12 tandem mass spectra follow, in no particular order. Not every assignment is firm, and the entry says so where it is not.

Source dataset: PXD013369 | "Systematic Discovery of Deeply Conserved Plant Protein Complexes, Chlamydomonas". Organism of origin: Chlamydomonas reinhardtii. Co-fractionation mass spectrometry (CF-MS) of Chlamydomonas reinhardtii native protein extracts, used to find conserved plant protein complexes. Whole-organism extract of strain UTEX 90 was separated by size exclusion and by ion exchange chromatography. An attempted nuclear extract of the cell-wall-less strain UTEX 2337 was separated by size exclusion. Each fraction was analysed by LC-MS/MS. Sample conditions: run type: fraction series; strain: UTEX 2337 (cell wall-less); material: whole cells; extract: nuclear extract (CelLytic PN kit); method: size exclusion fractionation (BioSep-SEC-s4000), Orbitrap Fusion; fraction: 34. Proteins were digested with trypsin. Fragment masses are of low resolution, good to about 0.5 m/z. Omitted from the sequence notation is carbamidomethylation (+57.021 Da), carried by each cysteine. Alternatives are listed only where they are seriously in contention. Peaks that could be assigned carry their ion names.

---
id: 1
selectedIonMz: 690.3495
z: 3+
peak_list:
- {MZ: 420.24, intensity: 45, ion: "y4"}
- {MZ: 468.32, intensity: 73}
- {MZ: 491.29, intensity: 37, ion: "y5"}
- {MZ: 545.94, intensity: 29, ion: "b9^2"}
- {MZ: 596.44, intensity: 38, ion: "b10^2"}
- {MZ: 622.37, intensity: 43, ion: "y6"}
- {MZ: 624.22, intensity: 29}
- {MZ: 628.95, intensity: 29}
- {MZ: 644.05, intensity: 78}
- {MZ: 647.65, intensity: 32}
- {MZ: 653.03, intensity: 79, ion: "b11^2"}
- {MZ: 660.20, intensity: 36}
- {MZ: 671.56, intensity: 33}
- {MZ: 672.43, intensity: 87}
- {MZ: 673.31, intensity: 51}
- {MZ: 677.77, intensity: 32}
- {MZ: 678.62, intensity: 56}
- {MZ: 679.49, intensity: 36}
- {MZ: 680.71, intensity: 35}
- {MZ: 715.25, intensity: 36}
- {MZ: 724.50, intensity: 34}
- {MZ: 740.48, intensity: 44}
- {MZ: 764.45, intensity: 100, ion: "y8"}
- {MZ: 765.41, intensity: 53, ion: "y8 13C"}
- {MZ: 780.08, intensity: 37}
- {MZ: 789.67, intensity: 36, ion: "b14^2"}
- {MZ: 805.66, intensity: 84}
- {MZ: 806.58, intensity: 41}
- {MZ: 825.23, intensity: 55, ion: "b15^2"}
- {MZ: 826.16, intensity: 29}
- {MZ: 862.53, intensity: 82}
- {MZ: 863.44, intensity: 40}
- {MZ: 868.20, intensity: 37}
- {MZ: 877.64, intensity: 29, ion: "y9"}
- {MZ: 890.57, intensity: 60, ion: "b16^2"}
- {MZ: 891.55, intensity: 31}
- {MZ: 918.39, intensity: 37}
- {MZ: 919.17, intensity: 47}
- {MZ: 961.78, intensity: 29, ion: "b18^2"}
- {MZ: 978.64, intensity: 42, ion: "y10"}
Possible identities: {"FIKDPTMWATLAAMAMAAK picked at isotope +1": "fairly confident, 90%"}

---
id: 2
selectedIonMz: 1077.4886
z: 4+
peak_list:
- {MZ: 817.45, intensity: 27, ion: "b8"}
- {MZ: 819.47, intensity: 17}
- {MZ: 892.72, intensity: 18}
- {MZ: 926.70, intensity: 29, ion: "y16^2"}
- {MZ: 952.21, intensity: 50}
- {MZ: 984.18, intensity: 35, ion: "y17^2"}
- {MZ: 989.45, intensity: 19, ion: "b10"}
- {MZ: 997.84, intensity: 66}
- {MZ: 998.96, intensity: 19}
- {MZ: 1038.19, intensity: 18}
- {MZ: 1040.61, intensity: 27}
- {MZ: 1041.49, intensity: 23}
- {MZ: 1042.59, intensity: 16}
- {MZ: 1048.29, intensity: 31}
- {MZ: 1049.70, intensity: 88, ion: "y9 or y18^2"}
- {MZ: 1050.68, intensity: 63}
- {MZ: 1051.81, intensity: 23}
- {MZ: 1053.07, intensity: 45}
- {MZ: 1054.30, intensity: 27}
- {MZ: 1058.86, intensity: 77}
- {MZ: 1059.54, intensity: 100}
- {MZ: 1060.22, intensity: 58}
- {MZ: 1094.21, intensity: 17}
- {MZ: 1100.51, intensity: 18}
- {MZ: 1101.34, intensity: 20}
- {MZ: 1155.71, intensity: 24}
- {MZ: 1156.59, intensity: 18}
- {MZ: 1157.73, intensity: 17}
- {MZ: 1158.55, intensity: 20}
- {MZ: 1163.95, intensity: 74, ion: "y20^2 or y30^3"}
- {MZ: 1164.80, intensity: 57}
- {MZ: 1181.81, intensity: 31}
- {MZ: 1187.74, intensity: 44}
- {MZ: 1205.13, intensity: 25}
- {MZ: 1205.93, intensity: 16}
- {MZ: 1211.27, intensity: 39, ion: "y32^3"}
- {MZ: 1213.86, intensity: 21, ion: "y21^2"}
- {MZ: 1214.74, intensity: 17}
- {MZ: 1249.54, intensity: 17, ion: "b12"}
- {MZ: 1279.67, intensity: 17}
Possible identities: {"DLFDAIAAGDYPEWALMVQTMDPADEDKFDFDPLDVTK picked at isotope +2": "fairly confident, 85%"}

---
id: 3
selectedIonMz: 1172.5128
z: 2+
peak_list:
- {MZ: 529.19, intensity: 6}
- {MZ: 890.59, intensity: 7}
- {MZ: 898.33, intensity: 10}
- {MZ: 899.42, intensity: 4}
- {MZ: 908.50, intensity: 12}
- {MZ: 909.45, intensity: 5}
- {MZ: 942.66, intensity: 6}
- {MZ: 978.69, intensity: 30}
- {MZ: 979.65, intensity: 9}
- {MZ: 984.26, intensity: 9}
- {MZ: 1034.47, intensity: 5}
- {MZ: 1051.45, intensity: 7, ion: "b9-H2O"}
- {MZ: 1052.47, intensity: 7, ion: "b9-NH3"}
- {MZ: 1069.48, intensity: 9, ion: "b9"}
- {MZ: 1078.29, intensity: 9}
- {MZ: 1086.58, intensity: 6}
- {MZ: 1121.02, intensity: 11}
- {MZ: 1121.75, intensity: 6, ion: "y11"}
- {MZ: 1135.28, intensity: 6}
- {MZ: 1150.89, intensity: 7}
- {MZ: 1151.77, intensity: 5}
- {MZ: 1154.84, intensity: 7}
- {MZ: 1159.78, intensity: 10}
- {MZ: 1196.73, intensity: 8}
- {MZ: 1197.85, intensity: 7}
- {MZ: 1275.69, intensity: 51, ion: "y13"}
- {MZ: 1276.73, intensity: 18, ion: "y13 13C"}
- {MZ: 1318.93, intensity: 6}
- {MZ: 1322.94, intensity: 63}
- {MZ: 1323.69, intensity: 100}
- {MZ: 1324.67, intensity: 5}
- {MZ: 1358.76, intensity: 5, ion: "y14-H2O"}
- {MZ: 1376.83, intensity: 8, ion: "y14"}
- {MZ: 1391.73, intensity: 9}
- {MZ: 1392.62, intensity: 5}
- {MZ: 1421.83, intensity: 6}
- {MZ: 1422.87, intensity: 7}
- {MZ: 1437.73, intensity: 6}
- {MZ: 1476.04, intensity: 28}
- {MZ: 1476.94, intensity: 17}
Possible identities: {"CSNFLCDATPGTEISMTGPTGK": "tentative, 60%"}

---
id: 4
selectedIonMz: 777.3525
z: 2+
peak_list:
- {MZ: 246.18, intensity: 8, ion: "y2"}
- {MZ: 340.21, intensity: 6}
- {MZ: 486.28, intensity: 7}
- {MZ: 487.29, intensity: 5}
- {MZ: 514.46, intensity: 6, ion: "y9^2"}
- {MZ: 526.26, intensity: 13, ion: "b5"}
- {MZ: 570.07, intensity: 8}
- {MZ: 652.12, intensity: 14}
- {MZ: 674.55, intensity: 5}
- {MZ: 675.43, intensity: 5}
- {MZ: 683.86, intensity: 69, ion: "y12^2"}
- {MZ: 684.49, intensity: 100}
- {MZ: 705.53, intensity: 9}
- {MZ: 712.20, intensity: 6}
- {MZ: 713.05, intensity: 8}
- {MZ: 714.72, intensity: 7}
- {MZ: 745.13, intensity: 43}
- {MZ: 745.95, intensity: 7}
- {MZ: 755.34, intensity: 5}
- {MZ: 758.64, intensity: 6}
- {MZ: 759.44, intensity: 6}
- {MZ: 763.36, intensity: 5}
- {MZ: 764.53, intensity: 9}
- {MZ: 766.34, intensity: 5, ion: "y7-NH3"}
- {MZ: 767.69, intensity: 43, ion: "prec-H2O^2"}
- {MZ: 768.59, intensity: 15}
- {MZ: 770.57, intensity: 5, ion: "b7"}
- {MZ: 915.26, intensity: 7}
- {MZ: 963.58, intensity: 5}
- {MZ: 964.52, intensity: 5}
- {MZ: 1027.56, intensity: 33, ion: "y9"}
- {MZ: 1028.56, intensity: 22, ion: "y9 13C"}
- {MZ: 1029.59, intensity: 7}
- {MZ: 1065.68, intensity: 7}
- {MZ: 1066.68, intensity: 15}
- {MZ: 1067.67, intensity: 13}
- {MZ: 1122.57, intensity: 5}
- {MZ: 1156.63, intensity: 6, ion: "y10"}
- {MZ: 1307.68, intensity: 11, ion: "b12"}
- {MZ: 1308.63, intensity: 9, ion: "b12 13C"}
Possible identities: {"ADPIEPM(+15.99)HVEGDAR picked at isotope +1": "leaning, 65%"}

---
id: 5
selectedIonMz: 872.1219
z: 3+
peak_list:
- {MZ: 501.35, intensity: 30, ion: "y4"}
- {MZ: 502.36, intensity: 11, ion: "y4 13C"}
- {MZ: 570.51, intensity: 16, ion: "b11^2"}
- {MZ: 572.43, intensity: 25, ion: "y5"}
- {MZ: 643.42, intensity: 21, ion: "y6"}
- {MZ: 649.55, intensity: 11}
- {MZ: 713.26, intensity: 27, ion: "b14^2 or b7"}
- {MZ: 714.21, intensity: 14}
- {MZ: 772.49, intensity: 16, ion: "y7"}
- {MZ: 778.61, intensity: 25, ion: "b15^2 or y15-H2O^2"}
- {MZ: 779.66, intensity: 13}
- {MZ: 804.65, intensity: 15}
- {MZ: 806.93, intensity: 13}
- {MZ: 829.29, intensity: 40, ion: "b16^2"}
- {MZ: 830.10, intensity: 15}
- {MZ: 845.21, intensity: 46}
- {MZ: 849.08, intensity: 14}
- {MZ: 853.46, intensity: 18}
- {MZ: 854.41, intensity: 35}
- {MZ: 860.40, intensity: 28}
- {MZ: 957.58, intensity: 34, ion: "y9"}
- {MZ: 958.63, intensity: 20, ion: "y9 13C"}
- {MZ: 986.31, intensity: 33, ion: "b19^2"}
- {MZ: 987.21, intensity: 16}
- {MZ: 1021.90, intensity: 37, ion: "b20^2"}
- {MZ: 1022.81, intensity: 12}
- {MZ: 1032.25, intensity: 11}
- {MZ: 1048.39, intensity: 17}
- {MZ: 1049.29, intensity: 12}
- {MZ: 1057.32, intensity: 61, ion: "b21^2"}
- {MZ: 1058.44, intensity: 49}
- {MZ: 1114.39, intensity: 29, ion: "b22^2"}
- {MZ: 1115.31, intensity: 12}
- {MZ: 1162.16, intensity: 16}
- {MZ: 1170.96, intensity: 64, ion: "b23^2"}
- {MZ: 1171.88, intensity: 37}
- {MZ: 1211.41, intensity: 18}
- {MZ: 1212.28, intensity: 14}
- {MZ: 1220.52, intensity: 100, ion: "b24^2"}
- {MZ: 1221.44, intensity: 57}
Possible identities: {"SAVRPSDTLLVVDAMTGQEAANLVR picked at isotope +1": "fairly confident, 90%"}

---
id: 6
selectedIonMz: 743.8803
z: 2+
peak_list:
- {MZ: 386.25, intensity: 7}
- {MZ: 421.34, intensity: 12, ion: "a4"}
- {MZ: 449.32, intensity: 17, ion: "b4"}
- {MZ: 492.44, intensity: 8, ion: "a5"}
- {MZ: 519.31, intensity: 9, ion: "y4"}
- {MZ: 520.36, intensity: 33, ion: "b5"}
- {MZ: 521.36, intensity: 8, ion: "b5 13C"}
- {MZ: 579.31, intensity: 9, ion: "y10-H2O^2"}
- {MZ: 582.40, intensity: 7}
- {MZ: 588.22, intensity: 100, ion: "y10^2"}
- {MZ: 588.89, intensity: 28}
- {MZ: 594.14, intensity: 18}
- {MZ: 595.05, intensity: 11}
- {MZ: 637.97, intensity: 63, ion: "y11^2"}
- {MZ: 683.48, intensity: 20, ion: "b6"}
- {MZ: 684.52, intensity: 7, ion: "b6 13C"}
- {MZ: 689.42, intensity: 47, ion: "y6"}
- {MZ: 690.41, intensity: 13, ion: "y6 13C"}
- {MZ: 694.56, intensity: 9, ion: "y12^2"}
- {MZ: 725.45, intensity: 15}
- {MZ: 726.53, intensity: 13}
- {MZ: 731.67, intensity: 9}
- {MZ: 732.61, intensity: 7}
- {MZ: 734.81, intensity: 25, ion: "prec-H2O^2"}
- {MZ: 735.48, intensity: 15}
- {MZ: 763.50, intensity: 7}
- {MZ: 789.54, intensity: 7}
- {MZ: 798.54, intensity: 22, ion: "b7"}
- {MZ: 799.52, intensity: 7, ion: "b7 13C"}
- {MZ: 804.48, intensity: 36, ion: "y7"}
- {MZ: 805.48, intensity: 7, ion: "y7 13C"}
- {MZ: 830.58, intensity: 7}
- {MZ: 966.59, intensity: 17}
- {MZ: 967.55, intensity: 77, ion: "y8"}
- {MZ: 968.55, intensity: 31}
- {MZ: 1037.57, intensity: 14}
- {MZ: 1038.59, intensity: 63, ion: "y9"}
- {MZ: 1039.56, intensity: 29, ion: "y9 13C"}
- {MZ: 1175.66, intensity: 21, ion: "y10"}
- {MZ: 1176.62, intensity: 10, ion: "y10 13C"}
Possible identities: {"VLVHAYN(+0.98)GIQSER": "confident, 98%"}

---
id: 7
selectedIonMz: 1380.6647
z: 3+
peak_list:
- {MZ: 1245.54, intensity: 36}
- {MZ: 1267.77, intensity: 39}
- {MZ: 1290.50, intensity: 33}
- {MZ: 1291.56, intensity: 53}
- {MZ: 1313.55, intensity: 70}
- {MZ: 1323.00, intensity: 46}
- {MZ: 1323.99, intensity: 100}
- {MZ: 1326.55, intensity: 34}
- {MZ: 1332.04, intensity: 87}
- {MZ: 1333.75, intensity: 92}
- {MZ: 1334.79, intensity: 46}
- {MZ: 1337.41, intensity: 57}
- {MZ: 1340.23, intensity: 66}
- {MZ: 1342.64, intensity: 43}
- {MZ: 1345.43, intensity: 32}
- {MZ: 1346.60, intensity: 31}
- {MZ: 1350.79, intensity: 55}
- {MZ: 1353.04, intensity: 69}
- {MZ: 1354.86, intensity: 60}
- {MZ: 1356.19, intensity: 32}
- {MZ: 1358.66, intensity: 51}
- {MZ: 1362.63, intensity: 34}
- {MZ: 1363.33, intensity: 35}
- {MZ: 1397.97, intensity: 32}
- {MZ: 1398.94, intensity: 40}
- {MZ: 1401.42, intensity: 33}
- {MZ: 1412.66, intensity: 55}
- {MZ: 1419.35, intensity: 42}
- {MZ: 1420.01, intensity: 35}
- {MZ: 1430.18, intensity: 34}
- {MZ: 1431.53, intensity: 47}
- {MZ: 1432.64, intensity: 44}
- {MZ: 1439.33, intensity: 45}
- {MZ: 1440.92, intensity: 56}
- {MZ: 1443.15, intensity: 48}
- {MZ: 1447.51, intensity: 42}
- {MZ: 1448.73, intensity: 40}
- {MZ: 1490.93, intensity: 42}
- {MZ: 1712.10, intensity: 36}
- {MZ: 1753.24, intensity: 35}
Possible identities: none found

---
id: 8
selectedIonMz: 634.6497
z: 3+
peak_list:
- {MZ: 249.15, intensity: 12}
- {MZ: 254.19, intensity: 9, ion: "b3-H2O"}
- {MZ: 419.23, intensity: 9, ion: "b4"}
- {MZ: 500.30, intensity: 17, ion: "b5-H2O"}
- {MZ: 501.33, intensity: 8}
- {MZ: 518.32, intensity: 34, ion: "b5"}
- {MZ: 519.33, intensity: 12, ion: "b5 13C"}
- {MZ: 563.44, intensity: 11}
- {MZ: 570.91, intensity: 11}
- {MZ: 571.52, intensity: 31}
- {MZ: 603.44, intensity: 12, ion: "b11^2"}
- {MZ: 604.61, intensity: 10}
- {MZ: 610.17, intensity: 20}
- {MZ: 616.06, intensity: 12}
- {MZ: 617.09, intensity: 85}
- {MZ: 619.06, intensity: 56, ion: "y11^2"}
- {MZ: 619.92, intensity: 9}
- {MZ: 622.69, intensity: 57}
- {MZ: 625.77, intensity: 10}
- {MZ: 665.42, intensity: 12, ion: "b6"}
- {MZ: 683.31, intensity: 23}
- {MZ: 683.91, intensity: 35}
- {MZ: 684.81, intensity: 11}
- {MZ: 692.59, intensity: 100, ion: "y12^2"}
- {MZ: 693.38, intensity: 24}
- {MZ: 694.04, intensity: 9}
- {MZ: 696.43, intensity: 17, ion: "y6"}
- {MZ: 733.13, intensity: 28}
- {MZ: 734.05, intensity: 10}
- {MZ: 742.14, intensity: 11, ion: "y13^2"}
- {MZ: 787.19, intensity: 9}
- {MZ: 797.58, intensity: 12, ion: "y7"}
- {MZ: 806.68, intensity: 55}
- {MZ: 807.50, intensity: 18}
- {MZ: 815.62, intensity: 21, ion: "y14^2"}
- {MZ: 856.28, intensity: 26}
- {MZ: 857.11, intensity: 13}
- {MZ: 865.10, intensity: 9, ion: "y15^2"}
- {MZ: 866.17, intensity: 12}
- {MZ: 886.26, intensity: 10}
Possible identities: {"ATVFVFPDLNTGNNTYK picked at isotope +1": "fairly confident, 90%"}

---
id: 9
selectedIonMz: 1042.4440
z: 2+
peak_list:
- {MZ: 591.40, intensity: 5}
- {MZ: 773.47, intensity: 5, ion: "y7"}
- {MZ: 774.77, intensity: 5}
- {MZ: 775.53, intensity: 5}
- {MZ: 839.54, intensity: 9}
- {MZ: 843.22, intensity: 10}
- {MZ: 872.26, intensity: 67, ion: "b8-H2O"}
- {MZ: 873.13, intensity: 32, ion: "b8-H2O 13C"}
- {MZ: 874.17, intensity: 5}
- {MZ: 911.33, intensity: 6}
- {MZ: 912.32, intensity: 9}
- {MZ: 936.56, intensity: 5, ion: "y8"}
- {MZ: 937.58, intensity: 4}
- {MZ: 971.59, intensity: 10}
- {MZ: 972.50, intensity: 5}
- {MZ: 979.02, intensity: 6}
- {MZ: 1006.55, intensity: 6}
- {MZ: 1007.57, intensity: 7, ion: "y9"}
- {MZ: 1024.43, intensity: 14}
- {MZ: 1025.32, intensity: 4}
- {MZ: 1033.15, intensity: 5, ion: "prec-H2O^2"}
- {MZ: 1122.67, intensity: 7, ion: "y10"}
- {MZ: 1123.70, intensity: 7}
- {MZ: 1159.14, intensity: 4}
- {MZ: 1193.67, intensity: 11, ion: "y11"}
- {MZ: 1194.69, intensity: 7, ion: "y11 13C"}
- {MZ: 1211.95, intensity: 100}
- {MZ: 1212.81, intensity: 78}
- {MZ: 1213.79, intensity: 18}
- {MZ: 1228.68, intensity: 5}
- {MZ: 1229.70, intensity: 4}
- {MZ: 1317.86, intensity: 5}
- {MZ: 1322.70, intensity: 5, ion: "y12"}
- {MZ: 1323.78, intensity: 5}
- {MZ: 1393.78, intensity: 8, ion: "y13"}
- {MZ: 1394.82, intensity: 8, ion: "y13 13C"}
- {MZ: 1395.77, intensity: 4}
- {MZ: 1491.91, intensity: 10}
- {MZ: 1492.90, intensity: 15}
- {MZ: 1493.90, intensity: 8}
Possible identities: {"QEMDADAEADAYDDVGLVR picked at isotope +1": "fairly confident, 90%"}

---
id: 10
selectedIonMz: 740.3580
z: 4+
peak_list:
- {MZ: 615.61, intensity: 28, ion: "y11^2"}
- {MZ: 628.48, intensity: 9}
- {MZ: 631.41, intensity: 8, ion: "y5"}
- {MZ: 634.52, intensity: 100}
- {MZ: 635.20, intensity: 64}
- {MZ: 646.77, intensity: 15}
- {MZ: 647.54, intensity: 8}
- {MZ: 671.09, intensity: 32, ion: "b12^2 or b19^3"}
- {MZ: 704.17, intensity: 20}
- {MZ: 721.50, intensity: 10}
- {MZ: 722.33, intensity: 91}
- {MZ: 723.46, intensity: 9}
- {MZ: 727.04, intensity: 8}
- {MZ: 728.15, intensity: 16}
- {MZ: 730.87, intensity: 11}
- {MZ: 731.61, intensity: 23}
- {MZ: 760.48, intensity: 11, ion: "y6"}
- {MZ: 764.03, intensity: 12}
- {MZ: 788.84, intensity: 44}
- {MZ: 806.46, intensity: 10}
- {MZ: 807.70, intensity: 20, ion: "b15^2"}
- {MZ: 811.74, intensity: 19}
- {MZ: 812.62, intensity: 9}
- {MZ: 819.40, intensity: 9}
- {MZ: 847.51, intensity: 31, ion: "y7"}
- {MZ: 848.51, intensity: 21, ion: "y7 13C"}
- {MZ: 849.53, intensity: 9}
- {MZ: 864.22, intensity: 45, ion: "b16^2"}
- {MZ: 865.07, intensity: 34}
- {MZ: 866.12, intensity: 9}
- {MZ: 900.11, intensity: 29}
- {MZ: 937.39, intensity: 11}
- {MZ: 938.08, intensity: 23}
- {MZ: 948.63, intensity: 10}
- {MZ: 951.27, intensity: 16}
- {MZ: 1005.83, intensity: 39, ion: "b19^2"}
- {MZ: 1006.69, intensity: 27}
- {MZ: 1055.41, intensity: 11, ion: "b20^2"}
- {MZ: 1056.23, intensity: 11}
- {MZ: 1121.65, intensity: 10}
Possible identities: {"KKACAEVGFDSFGTDLPADVSEEELLK picked at isotope +3": "fairly confident, 90%"}

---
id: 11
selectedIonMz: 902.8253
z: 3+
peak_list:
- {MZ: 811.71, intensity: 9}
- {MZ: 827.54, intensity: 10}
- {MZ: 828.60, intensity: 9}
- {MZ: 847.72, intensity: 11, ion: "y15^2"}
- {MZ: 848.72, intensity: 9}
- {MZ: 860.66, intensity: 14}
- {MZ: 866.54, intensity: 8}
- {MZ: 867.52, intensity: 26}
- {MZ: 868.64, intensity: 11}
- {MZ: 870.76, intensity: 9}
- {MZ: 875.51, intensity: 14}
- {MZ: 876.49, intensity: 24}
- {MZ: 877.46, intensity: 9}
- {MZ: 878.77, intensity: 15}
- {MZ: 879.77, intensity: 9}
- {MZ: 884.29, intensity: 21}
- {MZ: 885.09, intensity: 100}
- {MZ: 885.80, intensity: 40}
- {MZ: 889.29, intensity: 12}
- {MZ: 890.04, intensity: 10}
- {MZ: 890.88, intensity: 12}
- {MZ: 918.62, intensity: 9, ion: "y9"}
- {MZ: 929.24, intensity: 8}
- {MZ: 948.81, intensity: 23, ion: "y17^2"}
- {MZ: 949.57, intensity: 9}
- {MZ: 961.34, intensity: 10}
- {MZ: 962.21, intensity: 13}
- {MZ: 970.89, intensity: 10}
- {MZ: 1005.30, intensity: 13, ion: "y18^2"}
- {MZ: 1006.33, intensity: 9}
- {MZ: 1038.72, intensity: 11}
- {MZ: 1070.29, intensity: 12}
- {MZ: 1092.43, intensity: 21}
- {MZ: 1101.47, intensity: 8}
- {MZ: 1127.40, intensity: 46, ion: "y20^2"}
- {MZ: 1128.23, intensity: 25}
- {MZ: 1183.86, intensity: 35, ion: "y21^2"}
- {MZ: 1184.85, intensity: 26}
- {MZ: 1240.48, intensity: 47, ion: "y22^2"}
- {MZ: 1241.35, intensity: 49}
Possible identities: {"LLLLDELTTFLDREDQFGVLGAVK picked at isotope +1": "leaning, 80%"}

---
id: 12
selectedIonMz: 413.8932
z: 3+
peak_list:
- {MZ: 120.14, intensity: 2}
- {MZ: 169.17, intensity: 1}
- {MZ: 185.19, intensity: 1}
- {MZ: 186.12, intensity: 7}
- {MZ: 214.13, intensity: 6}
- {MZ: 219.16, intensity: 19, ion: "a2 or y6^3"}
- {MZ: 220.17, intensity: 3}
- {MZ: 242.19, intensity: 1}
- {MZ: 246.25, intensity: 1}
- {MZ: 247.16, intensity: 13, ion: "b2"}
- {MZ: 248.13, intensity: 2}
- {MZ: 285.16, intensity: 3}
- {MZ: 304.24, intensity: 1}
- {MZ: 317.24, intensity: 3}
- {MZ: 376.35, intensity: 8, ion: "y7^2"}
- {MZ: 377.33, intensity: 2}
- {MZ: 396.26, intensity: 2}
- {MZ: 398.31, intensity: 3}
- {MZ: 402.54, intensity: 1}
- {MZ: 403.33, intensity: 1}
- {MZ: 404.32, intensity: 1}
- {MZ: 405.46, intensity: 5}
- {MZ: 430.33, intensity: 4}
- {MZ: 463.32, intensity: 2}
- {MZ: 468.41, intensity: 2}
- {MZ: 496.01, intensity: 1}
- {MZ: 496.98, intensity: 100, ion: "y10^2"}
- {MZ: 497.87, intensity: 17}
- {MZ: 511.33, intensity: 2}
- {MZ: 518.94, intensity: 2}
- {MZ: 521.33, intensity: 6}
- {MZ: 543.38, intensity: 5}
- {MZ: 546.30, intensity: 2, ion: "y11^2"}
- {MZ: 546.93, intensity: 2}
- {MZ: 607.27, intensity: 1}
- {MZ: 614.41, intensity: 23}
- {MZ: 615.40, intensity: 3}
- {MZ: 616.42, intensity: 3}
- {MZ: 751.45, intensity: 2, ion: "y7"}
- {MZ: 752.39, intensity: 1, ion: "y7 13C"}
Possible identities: {"FVGLAPMAHPAK picked at isotope +1": "confident, 99%"}